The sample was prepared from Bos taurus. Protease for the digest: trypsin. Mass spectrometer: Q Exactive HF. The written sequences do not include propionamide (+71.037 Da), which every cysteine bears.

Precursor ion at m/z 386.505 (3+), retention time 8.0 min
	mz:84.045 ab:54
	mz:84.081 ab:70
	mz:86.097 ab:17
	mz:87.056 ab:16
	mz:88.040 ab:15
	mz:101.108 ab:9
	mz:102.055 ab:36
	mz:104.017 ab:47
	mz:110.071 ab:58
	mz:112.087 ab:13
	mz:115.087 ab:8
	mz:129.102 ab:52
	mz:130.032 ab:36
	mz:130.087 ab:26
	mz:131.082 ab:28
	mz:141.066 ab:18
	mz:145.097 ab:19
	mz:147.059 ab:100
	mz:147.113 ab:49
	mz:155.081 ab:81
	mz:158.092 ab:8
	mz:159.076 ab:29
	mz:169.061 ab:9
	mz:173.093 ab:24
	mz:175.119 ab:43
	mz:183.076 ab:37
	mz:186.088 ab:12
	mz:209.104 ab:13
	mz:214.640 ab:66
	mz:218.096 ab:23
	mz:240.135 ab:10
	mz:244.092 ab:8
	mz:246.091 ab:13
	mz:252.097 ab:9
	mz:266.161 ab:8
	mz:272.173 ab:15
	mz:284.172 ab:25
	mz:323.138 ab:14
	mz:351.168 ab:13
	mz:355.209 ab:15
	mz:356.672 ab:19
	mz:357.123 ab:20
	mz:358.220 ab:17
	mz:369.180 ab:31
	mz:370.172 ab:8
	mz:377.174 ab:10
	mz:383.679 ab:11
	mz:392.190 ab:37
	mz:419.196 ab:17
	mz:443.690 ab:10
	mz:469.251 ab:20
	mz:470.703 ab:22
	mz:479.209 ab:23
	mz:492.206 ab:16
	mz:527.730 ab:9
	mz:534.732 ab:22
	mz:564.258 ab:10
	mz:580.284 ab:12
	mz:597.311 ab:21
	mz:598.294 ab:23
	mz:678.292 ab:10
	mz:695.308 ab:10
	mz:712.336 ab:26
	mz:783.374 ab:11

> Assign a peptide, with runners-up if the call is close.
EACANENAHK, 99%

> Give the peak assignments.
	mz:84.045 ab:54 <immonium E-H2O>
	mz:84.081 ab:70 <immonium K-NH3>
	mz:86.097 ab:17 <n/a>
	mz:87.056 ab:16 <immonium N>
	mz:88.040 ab:15 <n/a>
	mz:101.108 ab:9 <immonium K>
	mz:102.055 ab:36 <a1>
	mz:104.017 ab:47 <n/a>
	mz:110.071 ab:58 <immonium H>
	mz:112.087 ab:13 <n/a>
	mz:115.087 ab:8 <n/a>
	mz:129.102 ab:52 <y1-H2O>
	mz:130.032 ab:36 <n/a>
	mz:130.087 ab:26 <y1-NH3>
	mz:131.082 ab:28 <n/a>
	mz:141.066 ab:18 <n/a>
	mz:145.097 ab:19 <n/a>
	mz:147.059 ab:100 <n/a>
	mz:147.113 ab:49 <y1>
	mz:155.081 ab:81 <n/a>
	mz:158.092 ab:8 <n/a>
	mz:159.076 ab:29 <n/a>
	mz:169.061 ab:9 <n/a>
	mz:173.093 ab:24 <a2>
	mz:175.119 ab:43 <n/a>
	mz:183.076 ab:37 <b2-H2O>
	mz:186.088 ab:12 <n/a>
	mz:209.104 ab:13 <n/a>
	mz:214.640 ab:66 <n/a>
	mz:218.096 ab:23 <n/a>
	mz:240.135 ab:10 <n/a>
	mz:244.092 ab:8 <n/a>
	mz:246.091 ab:13 <n/a>
	mz:252.097 ab:9 <n/a>
	mz:266.161 ab:8 <y2-H2O>
	mz:272.173 ab:15 <n/a>
	mz:284.172 ab:25 <y2>
	mz:323.138 ab:14 <n/a>
	mz:351.168 ab:13 <n/a>
	mz:355.209 ab:15 <y3>
	mz:356.672 ab:19 <y6^2>
	mz:357.123 ab:20 <b3-H2O>
	mz:358.220 ab:17 <n/a>
	mz:369.180 ab:31 <n/a>
	mz:370.172 ab:8 <n/a>
	mz:377.174 ab:10 <n/a>
	mz:383.679 ab:11 <y7-NH3^2>
	mz:392.190 ab:37 <y7^2>
	mz:419.196 ab:17 <n/a>
	mz:443.690 ab:10 <n/a>
	mz:469.251 ab:20 <y4>
	mz:470.703 ab:22 <y8-NH3^2>
	mz:479.209 ab:23 <y8^2>
	mz:492.206 ab:16 <n/a>
	mz:527.730 ab:9 <n/a>
	mz:534.732 ab:22 <n/a>
	mz:564.258 ab:10 <n/a>
	mz:580.284 ab:12 <y5-H2O>
	mz:597.311 ab:21 <n/a>
	mz:598.294 ab:23 <y5>
	mz:678.292 ab:10 <n/a>
	mz:695.308 ab:10 <y6-NH3>
	mz:712.336 ab:26 <y6>
	mz:783.374 ab:11 <y7>

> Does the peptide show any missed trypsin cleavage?
Missed cleavages: none.